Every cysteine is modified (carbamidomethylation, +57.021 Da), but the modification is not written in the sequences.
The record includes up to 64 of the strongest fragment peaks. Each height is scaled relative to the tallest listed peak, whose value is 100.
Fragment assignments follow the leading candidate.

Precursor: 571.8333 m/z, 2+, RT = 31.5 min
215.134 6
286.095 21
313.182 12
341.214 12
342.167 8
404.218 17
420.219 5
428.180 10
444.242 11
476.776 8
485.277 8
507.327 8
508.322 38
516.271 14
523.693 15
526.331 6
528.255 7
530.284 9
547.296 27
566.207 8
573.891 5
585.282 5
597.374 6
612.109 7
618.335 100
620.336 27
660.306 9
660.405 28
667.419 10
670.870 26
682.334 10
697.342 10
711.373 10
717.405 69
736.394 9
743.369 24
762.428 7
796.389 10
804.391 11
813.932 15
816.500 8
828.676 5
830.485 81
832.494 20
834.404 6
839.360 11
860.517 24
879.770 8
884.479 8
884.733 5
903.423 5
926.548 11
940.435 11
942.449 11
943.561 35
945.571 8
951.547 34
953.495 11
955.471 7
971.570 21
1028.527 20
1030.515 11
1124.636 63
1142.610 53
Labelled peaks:
547.296,y5
618.335,y6 +A
717.405,y7 +V
830.485,y8 +L
943.561,y9 +I
313.182,b3 +QAI
667.419,b7
530.284,y5-NH3
926.548,y9-NH3
507.327,b5-H2O
508.322,b5-NH3
951.547,b10-NH3
Leading candidate: QAILVAAGMLR
Confidence: 99%
PTMs: none; Chemical formula: C50H91N15O13S; Calculated mass: 1141.6641 Da; Precursor mass error: -10.6 ppm; Matched intensity: 39%; Bonds covered: 6 of 10; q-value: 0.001; From protein: Uncharacterized protein (PDIGIT_LOCUS12450, A0A9W4UQT6); Termini: one end was not made by the enzyme

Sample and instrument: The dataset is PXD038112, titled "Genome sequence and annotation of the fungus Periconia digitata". In terms of species, the sample is from Periconia digitata. Experimental condition: strain: Y3 (CNCM I-4278); material: mycelium. Proteins were proteolysed with trypsin. Instrument for these spectra: timsTOF Pro.